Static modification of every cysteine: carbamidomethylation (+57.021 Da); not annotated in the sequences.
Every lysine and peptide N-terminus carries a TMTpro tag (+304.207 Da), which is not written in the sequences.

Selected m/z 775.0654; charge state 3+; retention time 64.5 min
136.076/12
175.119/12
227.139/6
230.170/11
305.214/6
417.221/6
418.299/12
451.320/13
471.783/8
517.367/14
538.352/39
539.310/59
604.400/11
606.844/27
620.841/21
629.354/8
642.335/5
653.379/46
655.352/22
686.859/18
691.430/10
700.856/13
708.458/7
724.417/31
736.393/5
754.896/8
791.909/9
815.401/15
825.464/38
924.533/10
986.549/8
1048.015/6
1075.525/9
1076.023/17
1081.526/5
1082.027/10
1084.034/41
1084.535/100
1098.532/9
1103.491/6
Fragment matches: y1 at 175.119, y3 at 417.221, y7 at 815.401, y9 at 1103.491, b10++ at 754.896, cleaved tag at 305.214
Best match: AFGIRLEECQPATENQR (probable, 90%)
Intensity explained: 7% | Bond coverage: 4 of 16 | Protein: Rho GTPase-activating protein 23 (Arhgap23, Q69ZH9) | Precursor neutral mass: 2322.174 Da | Stretches of unproven order: A1-E8, C9-Q10, P11-E14, N15-Q16

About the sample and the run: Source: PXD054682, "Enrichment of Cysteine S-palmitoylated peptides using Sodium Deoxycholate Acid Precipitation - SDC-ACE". Organisms in this study: Acyrthosiphon pisum and Mus musculus. The study introduces SDC-ACE, an enrichment method for S-palmitoylated peptides based on their co-precipitation with sodium deoxycholate under acidic conditions. It is applied to mouse brain, to six mouse tissues compared by TMTpro labelling, and to brains of diabetic db/db mice versus wild type. Experimental condition: material: tissue membrane protein fraction (pooled TMT mix of six tissues); tmt channels: kidney, heart, brain, liver, brown adipose tissue, white adipose tissue (2 replicates each), tissue mixture; extract: SDC-ACE enriched de-palmitoylated peptides; method: TMTpro labelling, high pH RP fractionation, Orbitrap Exploris 480, HCD; fraction: high pH fraction 04. The peptides result from digestion with trypsin. Fragment ions were generated by HCD.